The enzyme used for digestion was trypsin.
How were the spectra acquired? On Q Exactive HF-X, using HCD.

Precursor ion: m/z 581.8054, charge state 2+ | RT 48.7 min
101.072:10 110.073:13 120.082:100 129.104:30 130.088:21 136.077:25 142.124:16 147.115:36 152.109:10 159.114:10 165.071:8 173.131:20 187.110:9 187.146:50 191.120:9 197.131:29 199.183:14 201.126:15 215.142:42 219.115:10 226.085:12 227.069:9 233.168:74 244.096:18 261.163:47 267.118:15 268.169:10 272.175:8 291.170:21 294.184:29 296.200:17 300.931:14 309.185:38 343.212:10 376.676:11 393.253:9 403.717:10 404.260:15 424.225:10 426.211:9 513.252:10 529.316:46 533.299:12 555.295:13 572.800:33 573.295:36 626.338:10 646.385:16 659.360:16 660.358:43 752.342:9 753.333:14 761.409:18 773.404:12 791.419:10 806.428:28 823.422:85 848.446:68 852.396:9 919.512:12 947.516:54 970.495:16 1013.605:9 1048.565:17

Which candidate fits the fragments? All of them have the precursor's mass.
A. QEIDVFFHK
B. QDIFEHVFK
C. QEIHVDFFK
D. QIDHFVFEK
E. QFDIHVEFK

Option B: QDIFEHVFK. How many b and y ions match? 1 for A, 8 for B, 2 for C, 3 for D and 3 for E.

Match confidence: 0.99
Peak identities:
147.115  y1
294.184  y2
393.253  y3
659.360  y5
806.428  y6
403.717  y6^2
919.512  y7
244.096  b2
129.104  y1-18
130.088  y1-17
226.085  b2-18
227.069  b2-17
752.342  b6-18
753.333  b6-17
376.676  b6-18^2
852.396  b7-17
426.211  b7-18^2
101.072  a1
572.800  prec-18^2
573.295  prec-17^2
513.252  internal-FEHV
110.073  H immonium
120.082  F immonium
Apparently also in the isolation window: LTVSDLELSGK [z=2] - b2 215.142, y3 291.170, y5 533.299, y6 646.385, y7 761.409, y8 848.446, y9 947.516, y10 1048.565